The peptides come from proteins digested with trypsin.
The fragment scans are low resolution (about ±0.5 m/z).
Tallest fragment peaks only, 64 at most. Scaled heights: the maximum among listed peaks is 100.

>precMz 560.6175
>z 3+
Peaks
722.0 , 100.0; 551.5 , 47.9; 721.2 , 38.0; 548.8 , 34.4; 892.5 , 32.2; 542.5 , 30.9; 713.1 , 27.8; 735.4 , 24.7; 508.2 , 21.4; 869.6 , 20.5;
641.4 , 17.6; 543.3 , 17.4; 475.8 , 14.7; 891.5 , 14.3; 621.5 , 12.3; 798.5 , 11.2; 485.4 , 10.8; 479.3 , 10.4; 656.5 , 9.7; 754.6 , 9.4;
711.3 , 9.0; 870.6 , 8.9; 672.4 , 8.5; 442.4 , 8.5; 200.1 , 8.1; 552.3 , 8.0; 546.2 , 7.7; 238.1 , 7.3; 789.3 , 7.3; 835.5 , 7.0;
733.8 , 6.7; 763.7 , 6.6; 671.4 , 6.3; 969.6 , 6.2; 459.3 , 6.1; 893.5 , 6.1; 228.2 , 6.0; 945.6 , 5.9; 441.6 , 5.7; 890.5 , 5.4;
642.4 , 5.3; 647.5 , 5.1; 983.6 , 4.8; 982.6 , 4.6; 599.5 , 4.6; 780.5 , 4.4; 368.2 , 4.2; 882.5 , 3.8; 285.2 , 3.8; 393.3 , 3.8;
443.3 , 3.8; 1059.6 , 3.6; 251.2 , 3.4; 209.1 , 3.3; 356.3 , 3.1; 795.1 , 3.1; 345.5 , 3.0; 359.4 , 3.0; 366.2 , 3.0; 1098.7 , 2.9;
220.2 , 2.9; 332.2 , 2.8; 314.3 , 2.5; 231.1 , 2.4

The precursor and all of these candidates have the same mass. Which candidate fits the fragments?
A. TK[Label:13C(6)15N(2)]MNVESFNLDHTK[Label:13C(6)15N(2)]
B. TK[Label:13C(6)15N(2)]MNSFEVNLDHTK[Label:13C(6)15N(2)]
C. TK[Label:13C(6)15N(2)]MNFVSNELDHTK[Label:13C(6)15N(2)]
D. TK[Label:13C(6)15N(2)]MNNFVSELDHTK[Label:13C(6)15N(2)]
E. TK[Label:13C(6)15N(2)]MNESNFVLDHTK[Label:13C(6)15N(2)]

The peptide is TK[Label:13C(6)15N(2)]MNVESFNLDHTK[Label:13C(6)15N(2)] (A). Totals of matched b and y ions: 21 for A, 15 for B, 11 for C, 11 for D and 10 for E.

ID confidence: firm
Fragment assignments: 722.0 is y12++; 713.1 is b12++ or y12-H2O++; 735.4 is y6; 508.2 is y4; 475.8 is b12+++ or y12-H2O+++; 621.5 is y5; 798.5 is b7; 485.4 is y8++; 656.5 is y11++; 754.6 is b13-H2O++; 711.3 is b6; 969.6 is y8; 945.6 is b8; 599.5 is y10++; 368.2 is y6++; 882.5 is y7; 393.3 is y3; 1059.6 is b9; 356.3 is b6++; 1098.7 is y9; 220.2 is b2-H2O